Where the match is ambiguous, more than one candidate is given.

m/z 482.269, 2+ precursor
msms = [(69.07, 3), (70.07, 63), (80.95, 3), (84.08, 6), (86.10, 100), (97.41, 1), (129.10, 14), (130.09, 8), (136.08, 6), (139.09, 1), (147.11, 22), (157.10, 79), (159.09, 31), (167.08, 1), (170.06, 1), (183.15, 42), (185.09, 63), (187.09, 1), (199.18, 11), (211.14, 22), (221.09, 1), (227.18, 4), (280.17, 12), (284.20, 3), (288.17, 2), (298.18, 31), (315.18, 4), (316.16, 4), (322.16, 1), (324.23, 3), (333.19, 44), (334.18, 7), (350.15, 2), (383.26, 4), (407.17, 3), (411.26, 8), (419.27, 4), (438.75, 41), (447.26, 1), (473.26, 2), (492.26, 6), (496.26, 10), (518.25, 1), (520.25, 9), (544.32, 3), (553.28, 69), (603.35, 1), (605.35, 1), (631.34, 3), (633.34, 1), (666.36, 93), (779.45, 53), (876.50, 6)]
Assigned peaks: 70.07 = P immonium; 84.08 = K-NH3 immonium; 86.10 = L/I immonium; 129.10 = y1-H2O; 130.09 = y1-NH3; 136.08 = Y immonium; 147.11 = y1; 157.10 = a2; 159.09 = W immonium; 167.08 = b2-H2O; 183.15 = internal-PI-CO; 185.09 = b2; 199.18 = internal-IL-CO; 211.14 = internal-PI; 221.09 = internal-GY; 227.18 = internal-IL; 280.17 = b3-H2O; 284.20 = internal-ILG; 298.18 = b3; 315.18 = y2-H2O; 316.16 = y2-NH3; 322.16 = internal-YW-CO; 324.23 = internal-PIL; 333.19 = y2; 334.18 = internal-LGY; 350.15 = internal-YW; 383.26 = a4; 407.17 = internal-GYW; 411.26 = b4; 438.75 = y7^2; 447.26 = internal-ILGY; 473.26 = p-H2O^2; 496.26 = y3; 520.25 = internal-LGYW; 544.32 = internal-PILGY; 553.28 = y4; 603.35 = a6; 631.34 = b6; 666.36 = y5; 779.45 = y6; 876.50 = y7
Potential peptides: {"SPILGYWK": "firm"}
Molecular formula: C48H70N10O11
Monoisotopic mass: 962.5226 Da
Share of listed intensity explained: 97%
Bonds covered: 7 of 7
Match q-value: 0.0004
Species: Schistosoma japonicum
Precursor neutral mass: 962.523 Da
Stretches of unproven order: none

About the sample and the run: Origin (species): Homo sapiens. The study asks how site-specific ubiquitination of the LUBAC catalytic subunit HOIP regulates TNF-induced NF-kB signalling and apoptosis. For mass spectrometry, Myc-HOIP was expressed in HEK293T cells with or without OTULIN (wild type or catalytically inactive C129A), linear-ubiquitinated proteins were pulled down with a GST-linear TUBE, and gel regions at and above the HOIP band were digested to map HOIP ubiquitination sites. Digestion was done with trypsin. The mass spectrometer used was Q Exactive, with HCD as the fragmentation method.